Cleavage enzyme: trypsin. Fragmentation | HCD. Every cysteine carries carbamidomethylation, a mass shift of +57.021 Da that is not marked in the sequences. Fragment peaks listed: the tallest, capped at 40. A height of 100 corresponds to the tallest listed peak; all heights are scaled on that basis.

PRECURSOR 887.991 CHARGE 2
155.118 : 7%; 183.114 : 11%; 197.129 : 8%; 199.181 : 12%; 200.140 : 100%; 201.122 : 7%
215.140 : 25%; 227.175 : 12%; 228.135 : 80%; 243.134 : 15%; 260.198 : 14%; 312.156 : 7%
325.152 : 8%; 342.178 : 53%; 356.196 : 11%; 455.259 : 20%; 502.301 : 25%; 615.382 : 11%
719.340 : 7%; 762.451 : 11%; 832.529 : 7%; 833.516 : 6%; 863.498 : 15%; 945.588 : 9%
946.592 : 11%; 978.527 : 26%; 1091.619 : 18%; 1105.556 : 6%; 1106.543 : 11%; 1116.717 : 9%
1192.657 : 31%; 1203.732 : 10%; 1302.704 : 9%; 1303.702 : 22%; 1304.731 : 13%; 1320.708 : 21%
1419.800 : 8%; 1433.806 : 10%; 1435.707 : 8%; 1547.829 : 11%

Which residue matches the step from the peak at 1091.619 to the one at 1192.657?
Here the gap is 101.038, a match for threonine (T) with its residue mass of 101.048.

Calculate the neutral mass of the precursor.
It is 1773.967 Da, since (m/z − 1.00728) × 2 gives that value.

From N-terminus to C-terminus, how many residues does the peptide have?
15 amino acid residues.

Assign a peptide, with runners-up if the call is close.
NINIQTIDTFINQLK
Assignment confidence: 0.99

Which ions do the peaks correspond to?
{"197.129": "int(TI-H2O)", "200.140": "a2+", "215.140": "int(TI)", "228.135": "b2+", "260.198": "y2+", "325.152": "b3-NH3+", "342.178": "b3+", "356.196": "int(NIQ)", "455.259": "b4+", "502.301": "y4+", "615.382": "y5+", "762.451": "y6+", "863.498": "y7+", "978.527": "y8+", "1091.619": "y9+", "1192.657": "y10+", "1302.704": "y11-H2O+", "1303.702": "y11-NH3+", "1320.708": "y11+", "1433.806": "y12+", "1547.829": "y13+"}

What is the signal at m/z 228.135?
Peak at m/z 228.135, assigned b2+: the first 2 residues (NI), charge 1+.

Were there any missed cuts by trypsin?
Zero.

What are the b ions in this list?
b2, b3 and b4.